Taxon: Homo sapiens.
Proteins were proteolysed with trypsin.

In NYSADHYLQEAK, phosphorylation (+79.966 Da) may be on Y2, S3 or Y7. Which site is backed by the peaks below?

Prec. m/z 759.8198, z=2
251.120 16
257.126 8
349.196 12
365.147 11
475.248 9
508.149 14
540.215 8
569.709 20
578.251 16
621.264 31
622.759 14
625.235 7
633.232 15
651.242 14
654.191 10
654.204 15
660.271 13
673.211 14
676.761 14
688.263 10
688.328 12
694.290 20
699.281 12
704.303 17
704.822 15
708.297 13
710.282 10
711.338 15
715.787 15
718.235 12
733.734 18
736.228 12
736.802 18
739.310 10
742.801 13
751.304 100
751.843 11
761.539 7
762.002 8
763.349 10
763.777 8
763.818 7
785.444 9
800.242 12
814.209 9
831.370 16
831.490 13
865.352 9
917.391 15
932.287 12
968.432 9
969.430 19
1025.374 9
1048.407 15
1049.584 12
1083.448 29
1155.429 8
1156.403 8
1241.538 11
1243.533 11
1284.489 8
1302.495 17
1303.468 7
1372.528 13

Supporting ion data: b3 at 365.147, y6 at 831.370 and y8 at 1083.448. Fit: Y7, not S3. y10 2+ at 621.264, y6 at 831.370 and y8 at 1083.448: consistent with Y7, not with Y2. Assigned site Y7: NYSADHY(+79.97)LQEAK.

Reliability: 99%
Identified fragments:
751.304  parent-NH3 2+
621.264  y10 2+
1083.448  y8
694.290  y11-NH3 2+
831.370  y6
651.242  b10 2+
1372.528  b11
660.271  a6
365.147  b3
1241.538  y10
688.263  b6
968.432  y7
475.248  y4
1155.429  b9-NH3